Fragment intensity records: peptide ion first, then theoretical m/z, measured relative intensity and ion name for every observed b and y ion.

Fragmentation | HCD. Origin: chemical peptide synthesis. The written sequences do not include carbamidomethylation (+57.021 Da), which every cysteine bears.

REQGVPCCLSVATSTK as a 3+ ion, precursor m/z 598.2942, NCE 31
picco 147.113 int. 0.09 [y1+]
picco 248.160 int. 0.04 [y2+]
picco 334.180 int. 0.02 [b6++]
picco 335.193 int. 0.06 [y3+]
picco 414.210 int. 0.02 [b3+]
picco 436.240 int. 0.10 [y4+]
picco 471.231 int. 0.27 [b4+]
picco 494.210 int. 0.01 [b8++]
picco 507.277 int. 0.16 [y5+]
picco 563.765 int. 0.01 [y10++]
picco 570.299 int. 1.00 [b5+]
picco 606.346 int. 0.11 [y6+]
picco 612.292 int. 0.37 [y11++]
picco 693.378 int. 0.40 [y7+]
picco 729.845 int. 0.02 [b13++]
picco 806.462 int. 0.17 [y8+]
picco 827.383 int. 0.07 [b7+]
picco 966.492 int. 0.20 [y9+]
picco 987.414 int. 0.08 [b8+]
picco 1126.523 int. 0.06 [y10+]
picco 1223.576 int. 0.09 [y11+]

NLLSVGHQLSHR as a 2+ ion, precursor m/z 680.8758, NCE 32
picco 175.119 int. 0.20 [y1+]
picco 228.134 int. 0.64 [b2+]
picco 312.178 int. 0.07 [y2+]
picco 341.218 int. 0.38 [b3+]
picco 389.209 int. 0.06 [y6++]
picco 399.210 int. 0.13 [y3+]
picco 417.720 int. 0.14 [y7++]
picco 428.250 int. 0.10 [b4+]
picco 467.254 int. 0.10 [y8++]
picco 510.770 int. 0.34 [y9++]
picco 512.294 int. 0.12 [y4+]
picco 567.312 int. 0.46 [y10++]
picco 623.854 int. 0.12 [y11++]
picco 640.353 int. 0.20 [y5+]
picco 721.399 int. 0.05 [b7+]
picco 777.411 int. 0.20 [y6+]
picco 834.433 int. 0.76 [y7+]
picco 849.458 int. 0.04 [b8+]
picco 933.501 int. 0.30 [y8+]
picco 962.542 int. 0.05 [b9+]
picco 1020.533 int. 1.00 [y9+]
picco 1133.617 int. 0.38 [y10+]
picco 1186.633 int. 0.03 [b11+]

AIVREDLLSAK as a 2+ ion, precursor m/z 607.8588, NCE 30
picco 147.113 int. 0.90 [y1+]
picco 185.128 int. 0.14 [b2+]
picco 218.150 int. 0.61 [y2+]
picco 305.182 int. 0.80 [y3+]
picco 418.266 int. 0.16 [y4+]
picco 499.287 int. 0.09 [b9++]
picco 531.350 int. 0.26 [y5+]
picco 684.367 int. 0.77 [b6+]
picco 797.452 int. 0.88 [b7+]
picco 910.536 int. 1.00 [b8+]
picco 997.568 int. 0.75 [b9+]
picco 1030.589 int. 0.08 [y9+]
picco 1068.605 int. 0.80 [b10+]

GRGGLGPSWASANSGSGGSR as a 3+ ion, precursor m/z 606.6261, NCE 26
picco 175.119 int. 0.01 [y1+]
picco 298.169 int. 0.07 [b7++]
picco 319.172 int. 0.03 [y3+]
picco 341.685 int. 0.03 [b8++]
picco 361.165 int. 0.05 [y8++]
picco 376.194 int. 0.11 [y4+]
picco 434.725 int. 0.20 [b9++]
picco 440.199 int. 0.08 [y10++]
picco 441.257 int. 0.06 [b5+]
picco 463.226 int. 0.11 [y5+]
picco 470.243 int. 0.30 [b10++]
picco 475.718 int. 0.05 [y11++]
picco 498.278 int. 0.12 [b6+]
picco 513.759 int. 0.16 [b11++]
picco 520.247 int. 0.44 [y6+]
picco 549.278 int. 0.08 [b12++]
picco 568.758 int. 0.04 [y12++]
picco 607.279 int. 1.00 [y7+]
picco 649.815 int. 0.15 [b14++]
picco 660.800 int. 0.03 [y14++]
picco 682.363 int. 0.33 [b8+]
picco 689.311 int. 0.02 [y15++]
picco 721.322 int. 0.77 [y8+]
picco 792.359 int. 0.30 [y9+]
picco 868.442 int. 0.23 [b9+]
picco 879.391 int. 0.71 [y10+]
picco 939.480 int. 0.24 [b10+]
picco 950.429 int. 0.23 [y11+]
picco 1026.512 int. 0.07 [b11+]
picco 1097.549 int. 0.07 [b12+]
picco 1136.508 int. 0.02 [y12+]
picco 1223.540 int. 0.01 [y13+]

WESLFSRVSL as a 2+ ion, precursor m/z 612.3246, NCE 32
picco 132.102 int. 0.03 [y1+]
picco 219.134 int. 0.05 [y2+]
picco 316.129 int. 0.17 [b2+]
picco 403.161 int. 0.08 [b3+]
picco 474.303 int. 0.03 [y4+]
picco 561.336 int. 0.14 [y5+]
picco 708.404 int. 0.37 [y6+]
picco 821.488 int. 0.21 [y7+]
picco 906.447 int. 0.04 [b7+]
picco 908.520 int. 1.00 [y8+]
picco 1005.515 int. 0.01 [b8+]
picco 1037.563 int. 0.34 [y9+]
picco 1092.547 int. 0.04 [b9+]

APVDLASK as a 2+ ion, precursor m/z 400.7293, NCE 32
picco 147.113 int. 0.14 [y1+]
picco 169.097 int. 0.21 [b2+]
picco 234.145 int. 0.39 [y2+]
picco 268.166 int. 0.02 [b3+]
picco 305.182 int. 0.27 [y3+]
picco 365.211 int. 1.00 [y7++]
picco 383.193 int. 0.05 [b4+]
picco 418.266 int. 0.30 [y4+]
picco 496.277 int. 0.10 [b5+]
picco 533.293 int. 0.79 [y5+]
picco 632.361 int. 0.85 [y6+]
picco 729.414 int. 0.19 [y7+]

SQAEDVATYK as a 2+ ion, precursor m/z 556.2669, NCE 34
picco 147.113 int. 0.18 [y1+]
picco 216.098 int. 1.00 [b2+]
picco 287.135 int. 0.16 [b3+]
picco 310.176 int. 0.34 [y2+]
picco 411.224 int. 0.41 [y3+]
picco 416.178 int. 0.02 [b4+]
picco 482.261 int. 0.35 [y4+]
picco 581.329 int. 0.23 [y5+]
picco 696.356 int. 0.22 [y6+]
picco 825.399 int. 0.21 [y7+]
picco 896.436 int. 0.65 [y8+]

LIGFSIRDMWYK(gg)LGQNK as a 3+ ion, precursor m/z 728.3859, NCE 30
picco 147.113 int. 0.04 [y1+]
picco 227.175 int. 0.18 [b2+]
picco 261.156 int. 0.07 [y2+]
picco 284.197 int. 0.07 [b3+]
picco 401.233 int. 0.02 [y6++]
picco 446.236 int. 0.11 [y4+]
picco 482.764 int. 0.02 [y7++]
picco 559.320 int. 0.09 [y5+]
picco 801.458 int. 0.07 [y6+]
picco 812.919 int. 0.02 [b12++]
picco 833.430 int. 0.04 [y12++]
picco 869.461 int. 0.02 [b13++]
picco 876.946 int. 0.12 [y13++]
picco 902.509 int. 0.02 [b8+]
picco 950.480 int. 0.08 [y14++]
picco 964.521 int. 0.05 [y7+]
picco 978.991 int. 1.00 [y15++]
picco 1033.550 int. 0.03 [b9+]
picco 1035.533 int. 0.16 [y16++]
picco 1219.629 int. 0.02 [b10+]

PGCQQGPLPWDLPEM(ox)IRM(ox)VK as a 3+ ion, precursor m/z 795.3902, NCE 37
picco 147.113 int. 0.20 [y1+]
picco 155.081 int. 0.28 [b2+]
picco 246.181 int. 0.05 [y2+]
picco 315.112 int. 0.45 [b3+]
picco 443.171 int. 0.48 [b4+]
picco 518.270 int. 0.26 [y8++]
picco 549.318 int. 0.06 [y4+]
picco 571.229 int. 0.34 [b5+]
picco 574.812 int. 0.08 [y9++]
picco 628.251 int. 0.56 [b6+]
picco 632.325 int. 0.05 [y10++]
picco 662.402 int. 0.05 [y5+]
picco 725.304 int. 0.13 [b7+]
picco 773.891 int. 0.16 [y12++]
picco 809.437 int. 0.05 [y6+]
picco 838.388 int. 1.00 [b8+]
picco 938.480 int. 0.07 [y7+]
picco 1035.533 int. 0.49 [y8+]
picco 1148.617 int. 0.09 [y9+]
picco 1236.547 int. 0.22 [b11+]
picco 1263.644 int. 0.09 [y10+]
picco 1546.776 int. 0.06 [y12+]

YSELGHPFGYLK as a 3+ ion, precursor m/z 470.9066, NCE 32
picco 147.113 int. 0.45 [y1+]
picco 251.103 int. 0.18 [b2+]
picco 260.197 int. 0.21 [y2+]
picco 362.705 int. 0.19 [y6++]
picco 380.145 int. 0.02 [b3+]
picco 423.260 int. 0.05 [y3+]
picco 431.235 int. 0.19 [y7++]
picco 459.745 int. 0.16 [y8++]
picco 466.219 int. 0.05 [b8++]
picco 480.282 int. 0.18 [y4+]
picco 516.287 int. 0.27 [y9++]
picco 580.809 int. 0.10 [y10++]
picco 624.325 int. 0.38 [y11++]
picco 627.350 int. 0.15 [y5+]
picco 687.310 int. 0.02 [b6+]
picco 724.403 int. 1.00 [y6+]
picco 861.462 int. 0.05 [y7+]
picco 918.483 int. 0.18 [y8+]
picco 988.452 int. 0.12 [b9+]
picco 1031.567 int. 0.07 [y9+]